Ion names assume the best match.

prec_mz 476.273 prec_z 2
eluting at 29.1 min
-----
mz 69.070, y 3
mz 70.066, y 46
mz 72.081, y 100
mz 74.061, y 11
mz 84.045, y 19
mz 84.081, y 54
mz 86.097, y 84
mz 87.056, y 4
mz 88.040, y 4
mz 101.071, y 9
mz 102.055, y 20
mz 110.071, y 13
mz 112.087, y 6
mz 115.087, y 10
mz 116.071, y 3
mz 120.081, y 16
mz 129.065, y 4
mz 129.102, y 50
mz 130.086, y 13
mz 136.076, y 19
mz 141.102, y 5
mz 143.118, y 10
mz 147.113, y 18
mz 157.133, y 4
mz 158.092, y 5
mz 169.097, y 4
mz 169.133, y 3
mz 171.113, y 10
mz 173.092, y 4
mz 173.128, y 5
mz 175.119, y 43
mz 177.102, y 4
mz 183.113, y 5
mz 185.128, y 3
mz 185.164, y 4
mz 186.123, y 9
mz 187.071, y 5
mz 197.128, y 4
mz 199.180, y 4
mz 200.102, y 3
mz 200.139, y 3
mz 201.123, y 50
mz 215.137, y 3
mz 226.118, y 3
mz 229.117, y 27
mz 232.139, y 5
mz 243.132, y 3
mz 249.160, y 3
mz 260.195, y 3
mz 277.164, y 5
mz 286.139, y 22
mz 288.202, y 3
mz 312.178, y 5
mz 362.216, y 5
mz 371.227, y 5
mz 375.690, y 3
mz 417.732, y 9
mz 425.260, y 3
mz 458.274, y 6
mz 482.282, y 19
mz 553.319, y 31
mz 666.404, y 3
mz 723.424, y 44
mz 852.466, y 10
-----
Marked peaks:
imm. V	72.081
imm. E-H2O	84.045
imm. L/I	86.097
internal-AG-CO	101.071
imm. E	102.055
imm. H	110.071
imm. R-NH3	112.087
internal-AG	129.065
internal-GL-CO	143.118
internal-LA-CO	157.133
y1-NH3	158.092
internal-GL	171.113
y1	175.119
internal-LA	185.128
internal-EG	187.071
a2	201.123
b2	229.117
y5++	277.164
b3	286.139
y2	312.178
y7++	362.216
y8-H2O++	417.732
y3	425.260
y4	482.282
y5	553.319
y6	666.404
y7	723.424
y8	852.466
Best match: VEGLAGLHR (very likely); VEGIAGLHR (long shot)
Mass alone cannot separate the I and L versions.
PTMs: none
Elemental formula: C41H70N14O12
Calculated mass: 950.5298 Da
Share of listed intensity explained: 62%
Bond coverage: 8 of 8
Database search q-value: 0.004
Observed mass: 950.531 Da
Termini: one end was not made by the enzyme
Stretches of unproven order: none

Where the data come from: Species: Moorella thermoacetica ATCC 39073. Experimental condition: strain: ATCC 39073; material: spores; treatment: sporulation at 55 °C; medium: meat liver agar; extract: total spore protein extract. Protein digestion was performed with trypsin. Note that the data were acquired on Exactive Plus with HCD fragmentation.